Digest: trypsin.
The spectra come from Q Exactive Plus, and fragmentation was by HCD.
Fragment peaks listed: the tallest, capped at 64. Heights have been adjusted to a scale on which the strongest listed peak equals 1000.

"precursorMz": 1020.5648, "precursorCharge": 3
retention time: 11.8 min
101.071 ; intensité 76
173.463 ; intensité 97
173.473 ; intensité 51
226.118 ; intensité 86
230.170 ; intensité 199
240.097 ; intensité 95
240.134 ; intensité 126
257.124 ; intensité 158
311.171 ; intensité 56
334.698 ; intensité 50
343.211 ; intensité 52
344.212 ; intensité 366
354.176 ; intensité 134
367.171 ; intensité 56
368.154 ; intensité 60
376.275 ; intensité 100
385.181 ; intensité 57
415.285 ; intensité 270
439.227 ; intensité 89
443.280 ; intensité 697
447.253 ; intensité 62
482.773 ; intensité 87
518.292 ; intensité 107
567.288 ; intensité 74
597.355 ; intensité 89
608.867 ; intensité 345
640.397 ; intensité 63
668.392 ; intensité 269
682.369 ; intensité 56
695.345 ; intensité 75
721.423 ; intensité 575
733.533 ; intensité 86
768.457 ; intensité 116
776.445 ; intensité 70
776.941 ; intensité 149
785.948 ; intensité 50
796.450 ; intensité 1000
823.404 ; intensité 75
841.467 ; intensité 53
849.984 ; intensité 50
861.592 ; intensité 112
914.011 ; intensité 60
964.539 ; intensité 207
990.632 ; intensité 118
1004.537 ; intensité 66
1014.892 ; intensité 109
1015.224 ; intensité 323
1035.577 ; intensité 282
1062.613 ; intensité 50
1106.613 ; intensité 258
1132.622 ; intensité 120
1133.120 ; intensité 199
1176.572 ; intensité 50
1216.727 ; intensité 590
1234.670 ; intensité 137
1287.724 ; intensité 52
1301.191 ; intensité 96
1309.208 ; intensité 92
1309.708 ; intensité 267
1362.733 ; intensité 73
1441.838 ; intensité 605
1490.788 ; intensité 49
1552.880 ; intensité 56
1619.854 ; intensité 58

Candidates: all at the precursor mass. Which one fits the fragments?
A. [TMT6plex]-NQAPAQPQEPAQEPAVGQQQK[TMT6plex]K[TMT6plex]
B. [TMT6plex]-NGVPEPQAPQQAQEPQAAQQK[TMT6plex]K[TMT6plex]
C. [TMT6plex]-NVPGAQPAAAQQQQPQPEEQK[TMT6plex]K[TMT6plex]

C, that is, [TMT6plex]-NVPGAQPAAAQQQQPQPEEQK[TMT6plex]K[TMT6plex].

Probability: 99%
Peak labels:
m/z 101.07: immonium Q
m/z 226.12: int. QP
m/z 230.17: whole tag
m/z 240.13: int. PAA
m/z 257.12: int. QQ
m/z 311.17: int. PAAA
m/z 344.21: b1
m/z 354.18: int. QQP
m/z 376.28: y1
m/z 385.18: int. QQQ
m/z 415.29: a2
m/z 439.23: int. PAAAQ
m/z 443.28: b2
m/z 567.29: int. PAAAQQ
m/z 597.36: b4
m/z 608.87: y6²⁺
m/z 640.40: a5
m/z 668.39: b5
m/z 721.42: y8²⁺
m/z 733.53: y2
m/z 768.46: a6
m/z 776.45: y9-H2O²⁺
m/z 776.94: y9-NH3²⁺
m/z 796.45: b6
m/z 861.59: y3
m/z 964.54: b8
m/z 990.63: y4
m/z 1004.54: y13-NH3²⁺
m/z 1014.89: precursor-NH3³⁺
m/z 1015.22: precursor-NH3³⁺+i
m/z 1035.58: b9
m/z 1106.61: b10
m/z 1132.62: y16²⁺
m/z 1133.12: y16²⁺+i
m/z 1216.73: y6
m/z 1234.67: b11
m/z 1309.21: y20²⁺
m/z 1309.71: y20²⁺+i
m/z 1362.73: b12
m/z 1441.84: y8
m/z 1490.79: b13
m/z 1552.88: y9-NH3